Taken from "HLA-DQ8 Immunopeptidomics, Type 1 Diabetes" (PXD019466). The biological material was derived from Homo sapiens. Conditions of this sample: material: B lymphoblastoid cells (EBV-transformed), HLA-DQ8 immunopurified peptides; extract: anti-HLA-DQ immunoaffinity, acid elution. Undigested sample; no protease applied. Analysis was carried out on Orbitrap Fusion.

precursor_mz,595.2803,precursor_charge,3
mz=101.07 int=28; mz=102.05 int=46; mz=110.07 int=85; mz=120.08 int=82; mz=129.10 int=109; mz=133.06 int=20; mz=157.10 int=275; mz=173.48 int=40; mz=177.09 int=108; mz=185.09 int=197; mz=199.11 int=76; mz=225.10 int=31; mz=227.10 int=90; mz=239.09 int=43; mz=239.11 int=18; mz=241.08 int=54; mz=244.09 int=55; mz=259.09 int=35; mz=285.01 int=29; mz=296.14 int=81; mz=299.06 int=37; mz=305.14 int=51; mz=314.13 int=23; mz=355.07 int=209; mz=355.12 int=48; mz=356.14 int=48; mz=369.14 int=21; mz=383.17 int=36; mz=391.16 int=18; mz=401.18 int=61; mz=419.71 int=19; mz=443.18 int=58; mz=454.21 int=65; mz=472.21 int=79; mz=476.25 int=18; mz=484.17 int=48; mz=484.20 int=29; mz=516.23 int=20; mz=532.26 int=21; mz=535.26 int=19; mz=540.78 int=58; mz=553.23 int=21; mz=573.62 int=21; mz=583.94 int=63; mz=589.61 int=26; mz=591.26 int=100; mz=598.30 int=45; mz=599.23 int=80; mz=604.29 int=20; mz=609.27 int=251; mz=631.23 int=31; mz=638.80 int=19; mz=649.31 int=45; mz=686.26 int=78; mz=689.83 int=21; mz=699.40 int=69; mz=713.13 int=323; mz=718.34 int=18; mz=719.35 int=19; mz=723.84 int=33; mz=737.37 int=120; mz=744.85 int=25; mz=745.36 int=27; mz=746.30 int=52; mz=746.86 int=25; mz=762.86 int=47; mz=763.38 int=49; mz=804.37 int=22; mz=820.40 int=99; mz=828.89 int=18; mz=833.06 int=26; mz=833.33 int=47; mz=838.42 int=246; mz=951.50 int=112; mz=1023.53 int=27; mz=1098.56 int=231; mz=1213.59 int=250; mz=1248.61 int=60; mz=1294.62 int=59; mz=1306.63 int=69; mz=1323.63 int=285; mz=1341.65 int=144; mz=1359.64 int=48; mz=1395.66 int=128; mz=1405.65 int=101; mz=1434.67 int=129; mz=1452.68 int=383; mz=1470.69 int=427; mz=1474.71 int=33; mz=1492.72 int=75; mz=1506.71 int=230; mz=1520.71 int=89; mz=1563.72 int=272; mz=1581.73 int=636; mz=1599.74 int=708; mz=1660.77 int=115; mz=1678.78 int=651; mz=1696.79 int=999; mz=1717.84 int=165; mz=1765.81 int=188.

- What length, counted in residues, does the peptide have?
  Residues: 16.

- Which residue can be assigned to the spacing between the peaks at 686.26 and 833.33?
  Delta = 147.07; match: phenylalanine (F) (residue mass 147.07).

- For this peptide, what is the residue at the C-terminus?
  G, glycine.

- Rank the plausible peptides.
  SPEEQDFLTKHASHTG
Posterior probability: 99%
Runners-up: n/a

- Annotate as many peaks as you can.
  177.09 y2; 401.18 y4; 472.21 y5; 609.27 y6; 305.14 y6++; 737.37 y7; 838.42 y8; 419.71 y8++; 951.50 y9; 476.25 y9++; 1098.56 y10; 1213.59 y11; 1341.65 y12; 1599.74 y14; 1696.79 y15; 185.09 b2; 314.13 b3; 443.18 b4; 686.26 b6; 833.33 b7; 1470.69 b13; 804.37 b14++; 296.14 y3-H2O; 383.17 y4-H2O; 454.21 y5-H2O; 591.26 y6-H2O; 719.35 y7-H2O; 820.40 y8-H2O; 540.78 y10-H2O++; 598.30 y11-H2O++; 1323.63 y12-H2O; 1581.73 y14-H2O; 1678.78 y15-H2O; 553.23 b5-H2O; 1294.62 b11-H2O; 1452.68 b13-H2O; 157.10 a2; 589.61 prec-NH3+++; 199.11 internal PE-CO; 225.10 internal SH; 227.10 internal PE; 239.11 internal HT; 241.08 internal EE-H2O; 244.09 internal QD; 259.09 internal EE; 356.14 internal PEE; 391.16 internal QDF; 484.20 internal PEEQ; 599.23 internal PEEQD; 746.30 internal PEEQDF; 101.07 Imm-Q; 102.05 Imm-E; 110.07 Imm-H; 120.08 Imm-F

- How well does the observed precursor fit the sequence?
  From the calculated m/z, 595.2797, an error of +1.0 ppm follows.